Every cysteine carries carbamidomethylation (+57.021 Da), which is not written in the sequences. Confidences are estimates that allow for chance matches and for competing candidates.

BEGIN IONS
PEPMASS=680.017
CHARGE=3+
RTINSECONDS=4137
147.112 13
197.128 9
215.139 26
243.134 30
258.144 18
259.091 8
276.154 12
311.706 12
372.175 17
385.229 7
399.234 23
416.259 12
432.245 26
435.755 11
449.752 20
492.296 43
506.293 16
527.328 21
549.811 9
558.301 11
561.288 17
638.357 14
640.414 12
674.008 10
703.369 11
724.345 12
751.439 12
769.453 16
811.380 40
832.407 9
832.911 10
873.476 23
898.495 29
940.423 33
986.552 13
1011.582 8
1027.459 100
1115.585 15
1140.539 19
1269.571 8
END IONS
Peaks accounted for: 1027.459 = y9 | 811.380 = y7 | 940.423 = y8 | 243.134 = internal LE | 898.495 = b7 | 432.245 = y4 | 215.139 = internal LE-28 | 399.234 = b3 | 527.328 = b4 | 449.752 = b7^2+ | 1140.539 = y10 | 258.144 = y2-18 | 561.288 = y5 | 372.175 = internal LEE | 506.293 = b8^2+ | 769.453 = b6 | 147.112 = y1 | 724.345 = y6 | 276.154 = y2 | 751.439 = b6-18 | 640.414 = b5 | 311.706 = b5-18^2+ | 832.911 = b14^2+ M+1 | 674.008 = prec-18^3+ | 549.811 = b9^2+ | 832.407 = b14^2+ | 259.091 = internal EE | 1269.571 = y11 | 1011.582 = b8 | 385.229 = b6^2+
Sequences that fit:
* RLEKLEEISESYEGVEK (prob. 0.99)
Matched intensity: 78% | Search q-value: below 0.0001 | Taxon: Bacillus atrophaeus | Measured neutral mass: 2037.029 Da

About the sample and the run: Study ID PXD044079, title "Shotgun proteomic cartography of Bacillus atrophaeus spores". The specimen is from Bacillus atrophaeus ATCC 9372. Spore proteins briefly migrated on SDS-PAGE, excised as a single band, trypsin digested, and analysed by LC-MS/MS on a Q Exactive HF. Sample details: strain: ATCC 9372; material: spores; extract: SDS-PAGE single band, trypsin digest. The digest was prepared with trypsin. Instrument used: Q Exactive HF.